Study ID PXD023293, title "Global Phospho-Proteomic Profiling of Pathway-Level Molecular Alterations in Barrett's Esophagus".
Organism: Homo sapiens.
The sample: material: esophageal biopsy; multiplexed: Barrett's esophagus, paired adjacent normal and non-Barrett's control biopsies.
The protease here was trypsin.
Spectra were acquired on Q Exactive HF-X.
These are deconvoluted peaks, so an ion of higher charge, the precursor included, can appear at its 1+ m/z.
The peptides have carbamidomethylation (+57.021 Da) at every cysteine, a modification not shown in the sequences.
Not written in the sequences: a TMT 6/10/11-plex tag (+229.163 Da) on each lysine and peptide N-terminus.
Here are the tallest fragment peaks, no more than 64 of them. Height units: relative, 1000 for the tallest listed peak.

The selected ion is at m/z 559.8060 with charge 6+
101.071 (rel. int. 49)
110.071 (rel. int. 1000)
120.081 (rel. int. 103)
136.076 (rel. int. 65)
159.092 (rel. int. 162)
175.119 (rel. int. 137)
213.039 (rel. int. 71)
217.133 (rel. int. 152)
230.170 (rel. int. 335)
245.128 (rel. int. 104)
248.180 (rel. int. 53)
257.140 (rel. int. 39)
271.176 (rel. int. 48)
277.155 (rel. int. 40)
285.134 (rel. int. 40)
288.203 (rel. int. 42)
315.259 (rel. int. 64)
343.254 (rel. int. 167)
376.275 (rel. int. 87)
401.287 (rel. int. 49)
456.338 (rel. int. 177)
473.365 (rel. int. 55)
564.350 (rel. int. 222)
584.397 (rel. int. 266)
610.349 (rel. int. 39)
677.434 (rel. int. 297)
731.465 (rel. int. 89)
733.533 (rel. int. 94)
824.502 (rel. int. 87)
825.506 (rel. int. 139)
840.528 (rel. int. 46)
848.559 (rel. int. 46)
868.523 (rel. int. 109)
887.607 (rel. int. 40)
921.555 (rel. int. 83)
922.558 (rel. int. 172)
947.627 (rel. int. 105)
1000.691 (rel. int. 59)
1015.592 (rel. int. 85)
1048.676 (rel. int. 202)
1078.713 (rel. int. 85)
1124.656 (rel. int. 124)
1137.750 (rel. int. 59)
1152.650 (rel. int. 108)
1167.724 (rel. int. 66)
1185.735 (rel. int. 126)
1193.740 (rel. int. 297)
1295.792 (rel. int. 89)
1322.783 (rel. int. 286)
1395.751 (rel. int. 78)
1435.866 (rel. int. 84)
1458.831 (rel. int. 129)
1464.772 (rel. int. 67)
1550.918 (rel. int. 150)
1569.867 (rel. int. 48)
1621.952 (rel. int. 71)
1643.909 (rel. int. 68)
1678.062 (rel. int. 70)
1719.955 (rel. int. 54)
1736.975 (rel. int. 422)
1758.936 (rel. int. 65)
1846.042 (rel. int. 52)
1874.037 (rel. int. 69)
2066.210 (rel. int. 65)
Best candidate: LIQFHFHWGSLDGQGSEHTVDKK
Posterior probability: 0.99
Alternative assignments: none close
Mods: only the fixed ones
Formula: C145[13C]12H236N37[15N]3O41
Calculated monoisotopic mass: 3352.7925 Da
Error: -0.1 ppm
Bonds covered: 17 of 22
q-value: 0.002
From protein: Carbonic anhydrase 2 (CA2, P00918)
Organism: Homo sapiens
Precursor neutral mass: 3352.792 Da
Labelled peaks: 101.071 [immonium Q]; 110.071 [immonium H]; 120.081 [immonium F]; 159.092 [immonium W]; 230.170 [whole tag]; 257.140 [int. FH-CO]; 285.134 [int. FH]; 315.259 [a1]; 343.254 [b1]; 376.275 [y1]; 456.338 [b2]; 584.397 [b3]; 731.465 [b4]; 733.533 [y2]; 840.528 [a5]; 848.559 [y3]; 868.523 [b5]; 947.627 [y4]; 1015.592 [b6]; 1048.676 [y5]; 1124.656 [a7]; 1152.650 [b7]; 1167.724 [y6-H2O]; 1185.735 [y6]; 1395.751 [b9]; 1458.831 [y9]; 1464.772 [b10-H2O]; 1569.867 [y10-NH3]; 1643.909 [y11]; 1758.936 [y12]